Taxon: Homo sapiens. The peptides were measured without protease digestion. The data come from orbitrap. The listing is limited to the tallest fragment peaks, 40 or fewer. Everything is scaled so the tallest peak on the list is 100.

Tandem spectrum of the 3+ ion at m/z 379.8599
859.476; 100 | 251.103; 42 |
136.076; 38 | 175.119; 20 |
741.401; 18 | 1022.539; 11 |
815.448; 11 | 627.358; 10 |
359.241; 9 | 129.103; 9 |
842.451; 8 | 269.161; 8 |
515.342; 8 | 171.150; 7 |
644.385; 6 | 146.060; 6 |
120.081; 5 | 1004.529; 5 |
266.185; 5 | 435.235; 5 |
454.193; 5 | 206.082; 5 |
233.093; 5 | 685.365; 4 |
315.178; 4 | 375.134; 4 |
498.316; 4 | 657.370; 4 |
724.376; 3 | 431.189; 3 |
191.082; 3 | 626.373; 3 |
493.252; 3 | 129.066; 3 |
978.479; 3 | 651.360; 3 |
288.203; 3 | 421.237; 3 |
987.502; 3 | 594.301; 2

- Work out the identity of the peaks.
  Y immonium (136.076); y1 (175.119); a2 (251.103); y2 (288.203); y3 (359.241); y7-H2O++ (421.237); y4-NH3 (498.316); y4 (515.342); y5-H2O (626.373); y5-NH3 (627.358); y5 (644.385); y6-NH3 (741.401); y7-NH3 (842.451); y7 (859.476); y8-H2O (1004.529); y8 (1022.539)

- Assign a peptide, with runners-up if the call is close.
  1. DYTNERALR: very high

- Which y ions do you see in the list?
  y1, y2, y3, y4, y5, y7 and y8.

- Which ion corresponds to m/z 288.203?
  m/z 288.203 is due to y2, that is, the last 2 residues (LR), charge 1+.